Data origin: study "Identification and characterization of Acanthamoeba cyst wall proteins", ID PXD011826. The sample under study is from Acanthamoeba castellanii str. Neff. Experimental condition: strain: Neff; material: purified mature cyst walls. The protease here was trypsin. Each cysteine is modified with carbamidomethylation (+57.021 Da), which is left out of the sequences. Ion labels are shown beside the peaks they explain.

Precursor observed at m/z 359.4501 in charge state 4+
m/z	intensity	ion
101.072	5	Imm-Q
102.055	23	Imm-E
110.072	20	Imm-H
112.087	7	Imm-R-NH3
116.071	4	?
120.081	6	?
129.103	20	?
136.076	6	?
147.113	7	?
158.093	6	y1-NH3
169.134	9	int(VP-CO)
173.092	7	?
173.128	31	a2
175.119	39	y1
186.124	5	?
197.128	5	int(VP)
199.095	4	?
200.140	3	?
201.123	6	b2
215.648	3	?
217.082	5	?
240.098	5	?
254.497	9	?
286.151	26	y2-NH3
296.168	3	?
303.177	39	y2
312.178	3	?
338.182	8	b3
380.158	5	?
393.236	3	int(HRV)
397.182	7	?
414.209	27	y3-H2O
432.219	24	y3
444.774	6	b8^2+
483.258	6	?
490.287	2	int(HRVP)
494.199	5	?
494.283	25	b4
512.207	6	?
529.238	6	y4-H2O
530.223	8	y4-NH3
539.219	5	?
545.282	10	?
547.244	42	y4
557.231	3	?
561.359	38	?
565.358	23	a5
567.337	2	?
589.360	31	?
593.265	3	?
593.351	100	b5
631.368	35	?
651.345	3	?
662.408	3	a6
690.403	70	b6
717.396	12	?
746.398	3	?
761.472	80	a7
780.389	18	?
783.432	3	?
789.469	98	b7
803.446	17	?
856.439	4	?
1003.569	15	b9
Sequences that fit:
* SLHRVPVVDEQR (99%)
Matched intensity: 71%
Backbone bonds with an ion: 10 of 11
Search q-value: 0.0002
From protein: CBS domain containing protein (ACA1_382260, L8GVX6)
Residues: 193-204
Protein's organism: Acanthamoeba castellanii
Precursor neutral mass: 1433.771 Da
Order not shown by the fragments: S1-L2